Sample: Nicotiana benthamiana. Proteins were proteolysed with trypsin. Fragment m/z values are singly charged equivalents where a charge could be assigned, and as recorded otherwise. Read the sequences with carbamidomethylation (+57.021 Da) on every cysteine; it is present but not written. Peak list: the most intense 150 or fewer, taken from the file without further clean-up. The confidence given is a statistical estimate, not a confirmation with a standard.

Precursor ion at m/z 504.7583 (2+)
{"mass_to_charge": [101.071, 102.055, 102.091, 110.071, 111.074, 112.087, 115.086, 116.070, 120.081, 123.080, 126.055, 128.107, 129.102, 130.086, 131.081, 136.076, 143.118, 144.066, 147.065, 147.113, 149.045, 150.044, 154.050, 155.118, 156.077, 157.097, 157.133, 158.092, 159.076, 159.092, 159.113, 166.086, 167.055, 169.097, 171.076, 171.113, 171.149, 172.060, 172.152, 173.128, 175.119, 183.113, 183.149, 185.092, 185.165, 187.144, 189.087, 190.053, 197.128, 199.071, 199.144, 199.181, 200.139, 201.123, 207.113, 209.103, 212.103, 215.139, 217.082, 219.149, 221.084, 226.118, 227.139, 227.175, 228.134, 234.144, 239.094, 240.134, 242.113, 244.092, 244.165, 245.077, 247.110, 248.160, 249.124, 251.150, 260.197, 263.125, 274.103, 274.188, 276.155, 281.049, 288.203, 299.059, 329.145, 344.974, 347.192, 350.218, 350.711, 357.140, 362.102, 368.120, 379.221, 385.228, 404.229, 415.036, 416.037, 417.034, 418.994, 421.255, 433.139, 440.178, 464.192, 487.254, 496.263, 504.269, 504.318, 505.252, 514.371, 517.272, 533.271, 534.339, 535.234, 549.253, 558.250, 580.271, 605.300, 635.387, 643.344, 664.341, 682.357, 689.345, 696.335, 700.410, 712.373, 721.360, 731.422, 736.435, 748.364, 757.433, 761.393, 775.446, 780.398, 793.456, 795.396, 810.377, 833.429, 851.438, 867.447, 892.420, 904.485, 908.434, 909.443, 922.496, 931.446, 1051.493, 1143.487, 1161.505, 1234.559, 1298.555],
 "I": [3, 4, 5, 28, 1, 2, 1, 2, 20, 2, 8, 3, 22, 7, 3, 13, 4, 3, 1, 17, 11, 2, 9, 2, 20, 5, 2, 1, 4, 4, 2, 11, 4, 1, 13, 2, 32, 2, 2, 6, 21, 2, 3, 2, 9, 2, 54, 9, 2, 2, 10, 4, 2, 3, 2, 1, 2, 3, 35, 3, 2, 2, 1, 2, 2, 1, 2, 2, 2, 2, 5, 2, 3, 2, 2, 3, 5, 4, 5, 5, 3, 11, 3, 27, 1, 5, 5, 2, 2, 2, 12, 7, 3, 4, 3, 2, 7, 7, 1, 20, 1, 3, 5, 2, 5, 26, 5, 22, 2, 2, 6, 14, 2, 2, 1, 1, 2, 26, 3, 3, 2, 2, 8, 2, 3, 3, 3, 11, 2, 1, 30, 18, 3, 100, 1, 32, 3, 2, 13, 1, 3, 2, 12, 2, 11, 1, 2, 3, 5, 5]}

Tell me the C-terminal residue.
Lysine, i.e. K.

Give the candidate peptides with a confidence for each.
VVNYWAEK, 90%

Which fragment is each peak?
* 810.377 = y6
* 171.149 = a2
* 129.102 = y1-H2O
* 147.113 = y1
* 136.076 = immonium Y
* 909.443 = y7
* 199.144 = b2
* 696.335 = y5
* 130.086 = y1-NH3
* 533.271 = y4
* 347.192 = y3
* 102.055 = immonium E
* 159.092 = immonium W
* 276.155 = y2
* 172.152 = a2 M+1
* 892.420 = y7-NH3

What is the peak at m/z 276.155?
The m/z 276.155 peak is y2, meaning the last 2 residues (EK), charge 1+.

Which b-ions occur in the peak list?
b2.

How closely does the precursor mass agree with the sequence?
-5.5 ppm, based on a calculated m/z of 504.7611.